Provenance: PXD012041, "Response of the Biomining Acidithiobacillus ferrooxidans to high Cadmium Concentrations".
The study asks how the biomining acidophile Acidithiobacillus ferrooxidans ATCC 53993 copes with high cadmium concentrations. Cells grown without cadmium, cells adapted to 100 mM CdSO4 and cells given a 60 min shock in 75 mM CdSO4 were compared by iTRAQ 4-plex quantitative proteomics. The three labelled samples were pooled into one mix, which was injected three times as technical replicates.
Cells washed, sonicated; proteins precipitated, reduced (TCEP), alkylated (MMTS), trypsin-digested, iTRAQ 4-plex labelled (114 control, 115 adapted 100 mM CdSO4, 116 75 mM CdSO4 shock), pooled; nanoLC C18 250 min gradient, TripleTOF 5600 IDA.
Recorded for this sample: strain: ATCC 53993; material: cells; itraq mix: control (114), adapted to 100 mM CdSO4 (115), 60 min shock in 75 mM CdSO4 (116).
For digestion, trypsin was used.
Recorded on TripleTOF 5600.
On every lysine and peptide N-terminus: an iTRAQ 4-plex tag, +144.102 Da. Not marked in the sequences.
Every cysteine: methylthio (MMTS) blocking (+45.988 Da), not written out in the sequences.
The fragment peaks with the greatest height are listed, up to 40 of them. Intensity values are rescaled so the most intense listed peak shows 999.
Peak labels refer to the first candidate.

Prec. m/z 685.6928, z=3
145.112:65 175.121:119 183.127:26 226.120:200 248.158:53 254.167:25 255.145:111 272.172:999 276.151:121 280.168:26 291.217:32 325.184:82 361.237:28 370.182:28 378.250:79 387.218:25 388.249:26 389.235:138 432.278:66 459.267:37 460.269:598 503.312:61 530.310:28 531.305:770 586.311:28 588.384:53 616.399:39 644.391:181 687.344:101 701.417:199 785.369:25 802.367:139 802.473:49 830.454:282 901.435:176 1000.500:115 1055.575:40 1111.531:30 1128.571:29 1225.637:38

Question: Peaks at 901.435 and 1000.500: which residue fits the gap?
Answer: Delta = 99.065; match: valine (V) (residue mass 99.068).

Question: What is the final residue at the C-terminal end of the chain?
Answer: R, arginine.

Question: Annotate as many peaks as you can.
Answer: 175.121 is y(1) | 272.172 is y(2) | 687.344 is y(6) | 802.367 is y(7) | 901.435 is y(8) | 1000.500 is y(9) | 1128.571 is y(10) | 1225.637 is y(11) | 276.151 is b(1) | 389.235 is b(2) | 460.269 is b(3) | 531.305 is b(4) | 644.391 is b(5) | 701.417 is b(6) | 830.454 is b(7) | 1055.575 is b(9) | 255.145 is y(2)-NH3 | 1111.531 is y(10)-NH3 | 248.158 is a(1) | 361.237 is a(2) | 432.278 is a(3) | 503.312 is a(4) | 616.399 is a(5) | 226.120 is internal-PQ

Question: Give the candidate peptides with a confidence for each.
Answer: MLAAIGEPQVVDTQADPR
Estimated confidence: 0.99
Other candidates: -

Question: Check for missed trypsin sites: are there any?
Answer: None present.

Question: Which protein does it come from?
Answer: PrkA family serine protein kinase (DN052_10835, A0A2W1KGN2), residues 42 to 59.

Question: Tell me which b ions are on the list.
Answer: b1, b2, b3, b4, b5, b6, b7 and b9.